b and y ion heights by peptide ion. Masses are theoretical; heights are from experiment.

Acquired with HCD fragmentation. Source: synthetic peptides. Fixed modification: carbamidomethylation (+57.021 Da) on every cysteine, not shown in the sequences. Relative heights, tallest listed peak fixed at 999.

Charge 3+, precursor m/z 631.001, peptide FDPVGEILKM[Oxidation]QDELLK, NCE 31
147.113 194 y1
187.144 24 y3++
260.197 142 y2
263.103 327 b2
360.155 42 b3
373.281 64 y3
446.726 17 y7++
502.324 142 y4
510.773 50 y8++
567.315 100 y9++
617.350 27 y5
623.857 78 y10++
688.379 57 y11++
716.889 999 y12++
745.409 76 y6
766.424 361 y13++
814.950 860 y14++
872.464 107 y15++
892.444 170 y7
1020.539 129 y8
1133.623 67 y9
1246.708 18 y10
1432.772 15 y12

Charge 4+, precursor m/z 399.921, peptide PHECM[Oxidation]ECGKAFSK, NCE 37
118.063 5 b2++
147.113 260 y1
226.629 9 y4++
234.145 415 y2
235.119 999 b2
262.600 50 b4++
290.676 16 y5++
319.187 27 y6++
364.162 167 b3
381.213 197 y3
399.202 66 y7++
452.250 243 y4
524.192 121 b4
537.241 13 y9++
580.345 30 y5
637.367 105 y6
671.228 18 b5
797.397 28 y7
800.270 11 b6
926.440 12 y8

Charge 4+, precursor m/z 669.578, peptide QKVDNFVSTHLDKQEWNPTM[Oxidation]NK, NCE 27
147.113 112 y1
261.156 44 y2
303.649 177 y5++
356.229 80 b3
408.191 48 y3
509.239 48 y4
552.931 156 y13+++
585.299 80 b5
606.292 999 y5
615.625 168 y15+++
646.309 64 y10++
648.648 66 y16+++
703.822 58 y11++
720.334 294 y6
732.367 90 b6
735.685 137 y18+++
760.364 236 y12++
774.027 208 y19+++
807.050 505 y20+++
828.894 113 y13++
906.414 150 y7
922.933 397 y15++
972.468 80 y16++